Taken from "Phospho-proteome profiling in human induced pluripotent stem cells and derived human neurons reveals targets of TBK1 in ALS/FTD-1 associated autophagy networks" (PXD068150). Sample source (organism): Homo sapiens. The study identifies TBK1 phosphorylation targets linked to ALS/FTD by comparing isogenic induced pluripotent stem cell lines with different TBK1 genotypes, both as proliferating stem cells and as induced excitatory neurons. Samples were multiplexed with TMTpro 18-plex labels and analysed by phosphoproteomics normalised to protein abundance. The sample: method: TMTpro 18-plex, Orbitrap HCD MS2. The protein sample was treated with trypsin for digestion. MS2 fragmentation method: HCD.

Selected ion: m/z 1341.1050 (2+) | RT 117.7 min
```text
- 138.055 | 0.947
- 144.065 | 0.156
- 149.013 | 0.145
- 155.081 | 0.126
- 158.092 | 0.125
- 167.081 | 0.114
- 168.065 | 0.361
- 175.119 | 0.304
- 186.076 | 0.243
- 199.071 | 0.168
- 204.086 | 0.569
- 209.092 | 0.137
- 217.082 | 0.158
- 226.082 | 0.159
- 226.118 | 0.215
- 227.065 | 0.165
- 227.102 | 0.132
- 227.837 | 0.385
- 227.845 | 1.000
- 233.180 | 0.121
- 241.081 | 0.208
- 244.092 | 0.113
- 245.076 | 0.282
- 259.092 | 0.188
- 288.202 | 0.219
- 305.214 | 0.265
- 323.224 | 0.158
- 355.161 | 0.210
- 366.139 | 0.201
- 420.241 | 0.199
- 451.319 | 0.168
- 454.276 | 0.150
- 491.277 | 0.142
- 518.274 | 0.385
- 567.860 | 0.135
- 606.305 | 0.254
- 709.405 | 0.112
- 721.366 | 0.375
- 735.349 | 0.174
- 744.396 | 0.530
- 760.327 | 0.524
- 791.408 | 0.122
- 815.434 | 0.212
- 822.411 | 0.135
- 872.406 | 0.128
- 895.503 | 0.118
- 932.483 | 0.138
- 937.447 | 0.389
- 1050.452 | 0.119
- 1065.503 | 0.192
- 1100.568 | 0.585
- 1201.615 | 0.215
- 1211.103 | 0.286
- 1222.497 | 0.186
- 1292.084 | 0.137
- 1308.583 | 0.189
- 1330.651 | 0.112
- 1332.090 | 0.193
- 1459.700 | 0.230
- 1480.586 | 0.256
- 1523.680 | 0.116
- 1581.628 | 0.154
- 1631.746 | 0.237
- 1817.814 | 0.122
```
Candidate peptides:
1. [+304.2071]-DADEEGEGDEETPTSAPGSSLAGR	99%
Elemental formula: C101[13C]7H170N28[15N]2O49
Monoisotopic mass: 2680.1908 Da
Precursor mass error: +1.7 ppm
Matched intensity: 33%
Protein: Guanine nucleotide-binding protein-like 1 (GNL1, P36915)
Protein's organism: Homo sapiens
Stretches of unproven order: G6-E7, G8-D9, P13-S15, P17-G23
Assignments:
y1+ 175.12
y8+ 744.40
y9+ 815.43
y12+ 1100.57
y13+ 1201.62
y14+ 1330.65
y15+ 1459.70
y17+ 1631.75
y19+ 1817.81
b1+ 420.24
b2+ 491.28
b3+ 606.31
b4+ 735.35
b7+ 1050.45
b9+ 1222.50
b11+ 1480.59
b12+ 1581.63
y1-NH3+ 158.09
p-H2O++ 1332.09
int GEG-H2O 226.08
int APG 226.12
int GEG 244.09
tag ion 305.21